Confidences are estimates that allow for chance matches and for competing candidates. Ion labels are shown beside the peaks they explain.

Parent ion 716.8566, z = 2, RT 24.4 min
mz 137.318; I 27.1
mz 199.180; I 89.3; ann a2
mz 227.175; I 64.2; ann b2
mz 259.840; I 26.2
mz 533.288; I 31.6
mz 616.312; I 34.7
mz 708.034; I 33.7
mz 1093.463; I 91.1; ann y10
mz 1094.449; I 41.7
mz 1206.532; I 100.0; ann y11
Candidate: LIIGGDEESGTWR
How sure: 0.60
Other candidates: something else [0.40]

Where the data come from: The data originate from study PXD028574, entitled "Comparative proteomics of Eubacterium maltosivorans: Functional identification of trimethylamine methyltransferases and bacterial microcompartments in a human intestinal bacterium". The sample was prepared from Eubacterium maltosivorans. Proteins were digested with trypsin. Mass spectrometer Orbitrap Exploris 480, fragmentation HCD.